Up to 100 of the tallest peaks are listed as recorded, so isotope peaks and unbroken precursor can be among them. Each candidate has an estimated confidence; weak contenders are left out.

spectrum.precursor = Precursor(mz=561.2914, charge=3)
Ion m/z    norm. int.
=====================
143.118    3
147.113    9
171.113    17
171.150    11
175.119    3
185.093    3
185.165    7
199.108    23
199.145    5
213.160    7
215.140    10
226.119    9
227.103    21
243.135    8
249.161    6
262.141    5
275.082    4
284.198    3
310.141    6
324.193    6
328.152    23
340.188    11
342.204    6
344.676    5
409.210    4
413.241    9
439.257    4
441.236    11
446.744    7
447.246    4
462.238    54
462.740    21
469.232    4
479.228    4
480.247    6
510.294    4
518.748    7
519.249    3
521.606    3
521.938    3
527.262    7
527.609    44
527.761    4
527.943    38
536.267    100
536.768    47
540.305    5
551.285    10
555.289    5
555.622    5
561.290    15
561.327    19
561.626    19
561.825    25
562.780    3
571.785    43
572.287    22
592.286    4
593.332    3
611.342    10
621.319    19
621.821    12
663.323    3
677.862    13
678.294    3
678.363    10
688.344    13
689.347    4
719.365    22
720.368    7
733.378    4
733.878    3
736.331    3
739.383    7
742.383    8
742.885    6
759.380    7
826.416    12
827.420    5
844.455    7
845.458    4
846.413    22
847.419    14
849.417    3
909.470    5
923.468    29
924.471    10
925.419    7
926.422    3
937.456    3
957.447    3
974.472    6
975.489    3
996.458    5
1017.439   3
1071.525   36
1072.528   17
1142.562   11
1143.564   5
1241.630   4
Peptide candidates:
- TPEIVAPQSAHAAFDK (firm)
Modified residues: none; Chemical formula: C75H116N20O24; Monoisotopic mass: 1680.8471 Da; Intensity explained: 76%; Cleavages seen: 15 of 15; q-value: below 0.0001; Organism: Cricetulus griseus; Order not shown by the fragments: none
Fragment annotation: 536.27 y10++, 462.24 y4-H2O+, 536.77 y10++ M+1, 527.61 y15+++, 571.79 y11++, 527.94 y15+++ M+1, 1071.53 y10+, 328.15 b3+, 199.11 b2+, 572.29 y11++ M+1, 846.41 y8+, 227.10 internal-PE, 621.32 y12++, 561.63 parent+++ M+1, 171.11 a2+, 1072.53 y10+ M+1, 561.29 parent+++, 847.42 y8+ M+1, 677.86 y13++, 688.34 y6+, 621.82 y12++ M+1, 441.24 b4+, 340.19 internal-PEI, 1142.56 y11+, 551.29 y5+, 215.14 internal-EI-CO, 678.36 y13++ M+1, 611.34 b6+, 147.11 y1+, 226.12 internal-PQ, 413.24 a4+, 243.14 internal-EI, 742.38 y14++, 213.16 internal-IV, 185.17 internal-IV-CO, 527.26 y10-H2O++, 759.38 y7+, 742.89 y14++ M+1, 342.20 internal-EIV, 324.19 internal-EIV-H2O, 974.47 y9+, 310.14 b3-H2O+, 480.25 y4+, 1143.56 y11+ M+1, 344.68 y6++, 262.14 y2+, 540.31 b5+, 555.29 parent-H2O+++, 555.62 parent-H2O+++ M+1, 510.29 internal-PEIVA, 409.21 y3+, 479.23 y9-NH3++, 439.26 internal-PEIV, 733.38 y14-H2O++, 592.29 internal-PQSAHA, 527.76 y10-H2O++ M+1, 689.35 y6+ M+1, 1241.63 y12+, 957.45 y9-NH3+, 733.88 y14-H2O++ M+1, 593.33 b6-H2O+, 284.20 internal-IVA

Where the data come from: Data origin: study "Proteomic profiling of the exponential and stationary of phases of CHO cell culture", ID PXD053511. The specimen is from Cricetulus griseus. Recorded for this sample: strain: CHO-K1GS (non-antibody producing); material: cell pellet; medium: CD FortiCHO with 4 mM L-glutamine; treatment: cycloheximide before harvest; dose: 100 µg/ml for 5 min; time: 96 h (exponential phase). Proteolysis was carried out with trypsin. Peptides were fragmented with HCD and the spectra were recorded on Orbitrap Eclipse.